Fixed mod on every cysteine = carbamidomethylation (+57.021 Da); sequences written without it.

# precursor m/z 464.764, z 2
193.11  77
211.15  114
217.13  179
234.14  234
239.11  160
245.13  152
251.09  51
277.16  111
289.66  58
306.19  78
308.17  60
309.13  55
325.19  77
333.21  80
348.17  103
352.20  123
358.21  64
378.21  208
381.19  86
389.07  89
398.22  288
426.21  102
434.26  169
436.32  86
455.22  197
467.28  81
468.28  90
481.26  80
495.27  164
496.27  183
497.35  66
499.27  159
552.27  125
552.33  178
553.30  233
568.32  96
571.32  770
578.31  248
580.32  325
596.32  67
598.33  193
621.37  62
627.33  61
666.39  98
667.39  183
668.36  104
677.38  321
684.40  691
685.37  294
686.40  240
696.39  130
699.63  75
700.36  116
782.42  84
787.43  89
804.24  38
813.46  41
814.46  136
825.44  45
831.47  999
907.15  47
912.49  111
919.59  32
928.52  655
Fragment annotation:
234.14: y2
333.21: y3
434.26: y4
571.32: y5
684.40: y6
831.47: y7
245.13: b2
358.21: b3
495.27: b4
596.32: b5
782.42: b7
553.30: y5-H2O
277.16: y5-H2O++
666.39: y6-H2O
813.46: y7-H2O
578.31: b5-H2O
289.66: b5-H2O++
677.38: b6-H2O
217.13: a2
467.28: a4
568.32: a5
928.52: p
239.11: internal-HT
499.27: internal-FLHT
Assignment: PFLHTVSK
Estimated confidence: 0.99
PTMs: none
Chemical formula: C44H69N11O11
Backbone bonds with an ion: 7 of 7
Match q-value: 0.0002
Source protein: CCR4-NOT transcription complex subunit 9 (Cnot9, Q9JKY0)
Location: 121-128
Protein's organism: Mus musculus
Precursor neutral mass: 927.513 Da
Specificity: one end was not made by the enzyme
Residues the ladder does not order: none

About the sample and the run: Sample origin: Mus musculus. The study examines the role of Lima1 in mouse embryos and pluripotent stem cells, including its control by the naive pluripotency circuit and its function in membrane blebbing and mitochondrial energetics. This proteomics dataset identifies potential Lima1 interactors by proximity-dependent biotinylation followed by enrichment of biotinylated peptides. Sample details: treatment: proximity-dependent biotinylation of Lima1 interactors; extract: anti-biotin antibody enrichment of biotinylated peptides. The protease here was trypsin. Data were collected on timsTOF Pro. Processing: isotope clusters collapsed and converted to charge 1; other peaks left as measured.